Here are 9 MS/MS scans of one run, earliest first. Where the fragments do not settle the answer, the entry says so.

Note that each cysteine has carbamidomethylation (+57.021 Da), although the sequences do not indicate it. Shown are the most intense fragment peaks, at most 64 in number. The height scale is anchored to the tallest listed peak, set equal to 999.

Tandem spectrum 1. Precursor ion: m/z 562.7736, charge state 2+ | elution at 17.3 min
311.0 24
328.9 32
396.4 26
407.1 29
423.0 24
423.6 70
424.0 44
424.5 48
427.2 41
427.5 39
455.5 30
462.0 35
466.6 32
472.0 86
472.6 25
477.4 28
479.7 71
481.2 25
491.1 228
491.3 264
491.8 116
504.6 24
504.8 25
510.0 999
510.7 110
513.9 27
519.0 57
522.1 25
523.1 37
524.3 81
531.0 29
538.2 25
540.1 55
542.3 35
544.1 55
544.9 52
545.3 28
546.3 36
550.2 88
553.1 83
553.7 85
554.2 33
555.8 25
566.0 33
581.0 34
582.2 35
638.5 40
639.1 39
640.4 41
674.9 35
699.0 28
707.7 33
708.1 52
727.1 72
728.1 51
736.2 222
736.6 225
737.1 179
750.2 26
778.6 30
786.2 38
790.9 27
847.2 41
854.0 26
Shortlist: unassigned

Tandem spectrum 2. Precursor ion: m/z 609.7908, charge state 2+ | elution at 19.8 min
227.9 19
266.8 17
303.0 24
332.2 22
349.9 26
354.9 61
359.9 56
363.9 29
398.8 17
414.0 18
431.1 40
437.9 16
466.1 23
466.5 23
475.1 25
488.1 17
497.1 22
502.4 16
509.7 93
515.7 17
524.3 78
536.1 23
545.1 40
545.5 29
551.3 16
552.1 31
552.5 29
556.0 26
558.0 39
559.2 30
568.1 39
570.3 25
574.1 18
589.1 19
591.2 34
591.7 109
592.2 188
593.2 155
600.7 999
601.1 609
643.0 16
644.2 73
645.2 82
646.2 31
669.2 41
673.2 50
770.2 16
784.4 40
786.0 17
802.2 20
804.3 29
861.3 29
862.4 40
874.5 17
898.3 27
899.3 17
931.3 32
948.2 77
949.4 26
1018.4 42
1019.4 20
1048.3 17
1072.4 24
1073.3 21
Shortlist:
1. EASFDTHQGVK: 99%
Matched intensity: 37% | Cleavages seen: 8 of 10 | Residues whose order the peaks leave open: G9-K11
Fragment assignments: 600.7 -> parent-H2O++, 509.7 -> y9++, 1018.4 -> y9+, 669.2 -> y6+, 545.1 -> y10++, 784.4 -> y7+, 431.1 -> y4+, 568.1 -> y5+, 931.3 -> y8+, 898.3 -> b8-H2O+, 303.0 -> y3+, 466.1 -> y8++, 1019.4 -> y9+ isotope

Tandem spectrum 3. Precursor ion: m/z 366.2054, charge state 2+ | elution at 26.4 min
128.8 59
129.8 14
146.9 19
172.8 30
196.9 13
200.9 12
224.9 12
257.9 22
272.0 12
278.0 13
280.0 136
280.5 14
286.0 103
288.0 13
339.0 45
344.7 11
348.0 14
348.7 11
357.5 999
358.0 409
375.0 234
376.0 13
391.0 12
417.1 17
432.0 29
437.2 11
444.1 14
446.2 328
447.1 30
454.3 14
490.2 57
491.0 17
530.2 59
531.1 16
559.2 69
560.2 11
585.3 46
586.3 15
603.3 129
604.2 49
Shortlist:
1. GDIASLR: 50%
2. something unlisted: 50%
Fragment assignments: 357.5 -> parent-H2O++, 446.2 -> y4+, 375.0 -> y3+, 280.0 -> y5++, 286.0 -> b3+, 559.2 -> y5+, 339.0 -> b4-H2O+, 172.8 -> b2+, 447.1 -> y4+ isotope, 376.0 -> y3+ isotope, 560.2 -> y5+ isotope

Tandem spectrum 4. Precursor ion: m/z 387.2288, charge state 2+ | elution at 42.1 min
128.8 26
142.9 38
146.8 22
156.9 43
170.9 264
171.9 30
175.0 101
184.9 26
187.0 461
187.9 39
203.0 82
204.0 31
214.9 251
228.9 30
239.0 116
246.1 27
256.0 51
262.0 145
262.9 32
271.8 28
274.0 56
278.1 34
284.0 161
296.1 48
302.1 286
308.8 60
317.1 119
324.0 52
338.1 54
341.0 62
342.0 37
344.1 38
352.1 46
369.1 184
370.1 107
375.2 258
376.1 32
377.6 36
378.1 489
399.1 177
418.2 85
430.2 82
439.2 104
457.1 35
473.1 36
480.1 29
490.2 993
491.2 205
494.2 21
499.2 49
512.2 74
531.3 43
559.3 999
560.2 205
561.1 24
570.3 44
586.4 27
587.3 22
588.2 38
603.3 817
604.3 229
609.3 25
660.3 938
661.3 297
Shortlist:
1. IGIDLSR: 85%
2. LGIDISR: 10%
Mass alone cannot separate the I and L versions.
Matched intensity: 58% | Cleavages seen: 6 of 6 | Residues whose order the peaks leave open: none
Fragment assignments, taking the likeliest candidate: 490.2 -> y4+, 660.3 -> y6+, 603.3 -> y5+, 378.1 -> parent-H2O++, 661.3 -> y6+ isotope, 302.1 -> y5++, 170.9 -> b2+, 375.2 -> y3+, 604.3 -> y5+ isotope, 491.2 -> y4+ isotope, 399.1 -> b4+, 284.0 -> b3+, 262.0 -> y2+, 175.0 -> y1+, 512.2 -> b5+, 142.9 -> a2+, 473.1 -> y4-NH3+, 376.1 -> y3+ isotope, 494.2 -> b5-H2O+

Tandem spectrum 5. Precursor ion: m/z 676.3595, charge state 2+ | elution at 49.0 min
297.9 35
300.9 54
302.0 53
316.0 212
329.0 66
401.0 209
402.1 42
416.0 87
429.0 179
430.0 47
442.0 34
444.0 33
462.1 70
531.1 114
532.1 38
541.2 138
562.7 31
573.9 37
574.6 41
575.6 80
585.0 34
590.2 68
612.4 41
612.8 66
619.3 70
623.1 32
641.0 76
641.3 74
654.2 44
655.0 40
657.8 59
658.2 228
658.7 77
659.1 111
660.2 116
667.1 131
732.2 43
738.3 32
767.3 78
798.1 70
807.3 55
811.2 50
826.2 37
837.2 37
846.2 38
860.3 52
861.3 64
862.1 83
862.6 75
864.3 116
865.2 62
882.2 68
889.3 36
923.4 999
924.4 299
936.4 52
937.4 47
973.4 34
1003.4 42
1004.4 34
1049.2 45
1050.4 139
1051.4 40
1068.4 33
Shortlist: none found

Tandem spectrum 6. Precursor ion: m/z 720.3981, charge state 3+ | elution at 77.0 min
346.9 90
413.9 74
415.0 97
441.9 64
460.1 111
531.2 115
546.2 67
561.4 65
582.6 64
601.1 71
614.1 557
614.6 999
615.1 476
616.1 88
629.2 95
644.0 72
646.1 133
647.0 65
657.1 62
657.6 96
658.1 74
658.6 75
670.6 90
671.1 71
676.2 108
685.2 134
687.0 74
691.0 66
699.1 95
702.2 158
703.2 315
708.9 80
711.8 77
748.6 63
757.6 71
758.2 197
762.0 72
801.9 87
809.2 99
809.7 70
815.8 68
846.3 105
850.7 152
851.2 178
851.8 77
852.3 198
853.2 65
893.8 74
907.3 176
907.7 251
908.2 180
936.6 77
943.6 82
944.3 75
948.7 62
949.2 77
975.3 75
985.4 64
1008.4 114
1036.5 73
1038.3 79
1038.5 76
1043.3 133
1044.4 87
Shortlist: no peptide assigned

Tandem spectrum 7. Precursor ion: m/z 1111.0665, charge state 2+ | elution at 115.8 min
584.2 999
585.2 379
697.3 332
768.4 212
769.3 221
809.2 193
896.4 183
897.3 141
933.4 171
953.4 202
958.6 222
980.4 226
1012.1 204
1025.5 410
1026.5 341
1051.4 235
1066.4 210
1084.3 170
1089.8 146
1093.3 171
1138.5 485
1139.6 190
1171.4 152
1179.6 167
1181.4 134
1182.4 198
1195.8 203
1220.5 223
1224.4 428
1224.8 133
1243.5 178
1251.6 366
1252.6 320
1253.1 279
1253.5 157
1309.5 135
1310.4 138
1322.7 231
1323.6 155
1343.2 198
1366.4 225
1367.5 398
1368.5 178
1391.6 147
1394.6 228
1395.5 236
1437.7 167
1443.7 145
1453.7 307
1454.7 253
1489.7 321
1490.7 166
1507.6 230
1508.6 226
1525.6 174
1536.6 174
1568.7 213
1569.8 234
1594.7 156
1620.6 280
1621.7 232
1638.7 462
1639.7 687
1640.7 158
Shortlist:
1. SLQAALTGIGGAMAAVDDVFTGR: 55%
2. something unlisted: 45%
Fragment assignments: 584.2 -> b6+, 585.2 -> b6+ isotope, 1252.6 -> y12+, 1394.6 -> b16-H2O+, 809.2 -> y7+, 1536.6 -> y16+, 1310.4 -> y13+ isotope, 1309.5 -> y13+, 1181.4 -> y11+, 1224.8 -> b14-H2O+

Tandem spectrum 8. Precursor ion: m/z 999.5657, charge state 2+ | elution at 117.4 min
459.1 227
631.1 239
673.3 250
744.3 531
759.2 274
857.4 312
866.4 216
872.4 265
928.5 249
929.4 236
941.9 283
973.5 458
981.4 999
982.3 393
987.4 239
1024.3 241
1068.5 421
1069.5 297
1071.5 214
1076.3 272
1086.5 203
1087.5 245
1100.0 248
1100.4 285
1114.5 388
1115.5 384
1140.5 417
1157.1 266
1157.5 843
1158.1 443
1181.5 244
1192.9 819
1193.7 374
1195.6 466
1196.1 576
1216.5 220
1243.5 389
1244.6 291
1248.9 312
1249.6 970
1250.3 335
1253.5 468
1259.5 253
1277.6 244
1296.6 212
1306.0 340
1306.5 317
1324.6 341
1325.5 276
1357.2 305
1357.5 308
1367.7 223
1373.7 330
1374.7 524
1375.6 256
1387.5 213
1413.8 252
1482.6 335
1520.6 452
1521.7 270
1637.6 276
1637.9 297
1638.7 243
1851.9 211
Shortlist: none found

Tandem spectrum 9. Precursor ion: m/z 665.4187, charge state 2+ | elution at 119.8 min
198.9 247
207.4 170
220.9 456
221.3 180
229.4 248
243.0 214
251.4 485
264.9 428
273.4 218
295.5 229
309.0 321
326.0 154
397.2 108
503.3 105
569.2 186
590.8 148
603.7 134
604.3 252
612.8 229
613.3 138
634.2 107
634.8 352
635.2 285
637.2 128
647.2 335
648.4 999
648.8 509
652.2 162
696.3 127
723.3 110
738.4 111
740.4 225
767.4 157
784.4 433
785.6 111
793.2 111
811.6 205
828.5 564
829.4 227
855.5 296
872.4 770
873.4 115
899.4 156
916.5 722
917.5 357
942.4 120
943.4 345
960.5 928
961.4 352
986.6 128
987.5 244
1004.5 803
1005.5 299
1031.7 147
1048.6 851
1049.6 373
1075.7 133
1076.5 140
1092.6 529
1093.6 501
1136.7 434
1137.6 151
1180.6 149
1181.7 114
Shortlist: unidentified

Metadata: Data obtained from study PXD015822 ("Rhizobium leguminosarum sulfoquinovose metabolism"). This sample is of Rhizobium cf. leguminosarum origin. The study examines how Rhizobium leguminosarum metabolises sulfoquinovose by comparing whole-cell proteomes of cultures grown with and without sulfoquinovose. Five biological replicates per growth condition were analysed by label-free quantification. Experimental condition: material: whole cell lysate; treatment: sulfoquinovose. Proteins were digested with trypsin. These are CID spectra acquired on LTQ Orbitrap Elite. Fragment tolerance: 0.5 m/z.